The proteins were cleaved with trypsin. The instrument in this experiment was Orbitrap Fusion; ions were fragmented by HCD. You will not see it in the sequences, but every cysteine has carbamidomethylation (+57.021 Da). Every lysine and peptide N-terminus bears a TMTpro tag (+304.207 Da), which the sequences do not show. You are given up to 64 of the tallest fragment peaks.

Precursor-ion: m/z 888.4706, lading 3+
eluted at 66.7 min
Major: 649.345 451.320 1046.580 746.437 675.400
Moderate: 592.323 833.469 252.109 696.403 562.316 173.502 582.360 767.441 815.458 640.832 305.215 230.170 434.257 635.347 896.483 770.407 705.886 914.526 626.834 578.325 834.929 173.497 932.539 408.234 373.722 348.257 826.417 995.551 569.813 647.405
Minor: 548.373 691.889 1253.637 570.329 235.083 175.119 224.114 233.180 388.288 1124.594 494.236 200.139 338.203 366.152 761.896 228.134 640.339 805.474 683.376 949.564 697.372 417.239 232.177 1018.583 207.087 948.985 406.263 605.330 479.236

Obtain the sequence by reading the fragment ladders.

The precursor sits at m/z 888.4706 with charge 3+, so the neutral mass is 2662.390 Da.

y ladder (C-terminus first), start = water + proton (19.018):
y1 451.320: +432.302 = K(+304.21)
y2 582.360: +131.040 = M
y3 696.403: +114.043 = N
y4 767.441: +71.038 = A
y5 896.483: +129.042 = E
y6 995.551: +99.068 = V
y7 1124.594: +129.043 = E
y8 1253.637: +129.043 = E
The last y ion falls 1409.76 short of MH+, which corresponds to a stretch that the mass alone does not identify

b ions read from the N-terminal end; the starting point is a proton (1.007):
b1 434.257: +433.250 = E with the terminal +304.21
b2 562.316: +128.059 = Q
b3 675.400: +113.084 = L/I
b4 746.437: +71.037 = A
b5 833.469: +87.032 = S
b6 932.539: +99.070 = V
b7 1046.580: +114.041 = N

b 1046.580 plus y 1253.637 differs from the neutral mass plus two protons by 364.19 = a stretch that the mass alone does not identify

Together the steps give EQLASVN{364.19}EEVEANMK, with each open stretch written as its mass. Each L may be isoleucine.

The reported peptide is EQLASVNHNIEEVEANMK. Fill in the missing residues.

- HNI: calculated 364.186, observed 364.19
Calculated mass 2662.388 Da; observed 2662.390 Da.

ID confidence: near certain
Peak assignments:
b9^2: 649.35
y1: 451.32
b7: 1046.58
b4: 746.44
b3: 675.40
b8^2: 592.32
b5: 833.47
int(NH): 252.11
y3: 696.40
b2: 562.32
y2: 582.36
y4: 767.44
b5-H2O: 815.46
b9-NH3^2: 640.83
tag ion: 305.22
b1: 434.26
y5: 896.48
b11^2: 770.41
b10^2: 705.89
b6-H2O: 914.53
b12^2: 834.93
b6: 932.54
b12-NH3^2: 826.42
y6: 995.55
a3: 647.41
y8: 1253.64
int(NH-CO): 224.11
y7: 1124.59
int(HNIE): 494.24
int(NI-CO): 200.14
int(NHN): 366.15
b11-NH3^2: 761.90
int(NI): 228.13
b9-H2O^2: 640.34
a5: 805.47
b10-NH3^2: 697.37
a7: 1018.58
b14^2: 948.99
a1: 406.26
int(NHNI): 479.24